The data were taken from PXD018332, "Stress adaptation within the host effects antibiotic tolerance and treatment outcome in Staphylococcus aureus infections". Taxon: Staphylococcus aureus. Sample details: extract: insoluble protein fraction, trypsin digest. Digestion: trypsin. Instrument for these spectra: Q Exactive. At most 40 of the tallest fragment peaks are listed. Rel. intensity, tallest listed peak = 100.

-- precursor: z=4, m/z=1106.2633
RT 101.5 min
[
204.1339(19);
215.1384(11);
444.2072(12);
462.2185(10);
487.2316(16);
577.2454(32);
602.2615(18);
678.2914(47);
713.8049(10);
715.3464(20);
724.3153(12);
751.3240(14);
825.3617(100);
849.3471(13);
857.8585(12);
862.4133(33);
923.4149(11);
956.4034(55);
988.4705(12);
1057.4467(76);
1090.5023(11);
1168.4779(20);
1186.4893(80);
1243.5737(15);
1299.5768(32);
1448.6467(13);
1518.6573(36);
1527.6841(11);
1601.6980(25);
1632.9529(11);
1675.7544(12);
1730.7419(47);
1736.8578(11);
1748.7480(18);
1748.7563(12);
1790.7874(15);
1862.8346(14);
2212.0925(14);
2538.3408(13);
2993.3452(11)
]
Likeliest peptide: VGMAQDLFNNNDQATEILTSAANTLDFDILETMFTDEEGK (very likely)
Modifications: none; Chemical formula: C189H293N47O71S2; Calculated mass: 4421.0203 Da; Precursor error: +0.9 ppm; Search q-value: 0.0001; Measured neutral mass: 4421.024 Da
Ion assignments:
204.13,y2
462.22,y4
577.25,y5
678.29,y6
825.36,y7
956.40,y8
1057.45,y9
1186.49,y10
1299.58,y11
1527.68,y13
487.23,b5
602.26,b6
715.35,b7
862.41,b8
1090.50,b10
1518.66,b14
1748.76,b16
444.21,y4-H2O
1168.48,y10-H2O
1601.70,b15-H2O
1730.74,b16-H2O
2993.35,b28-NH3
215.14,int. LT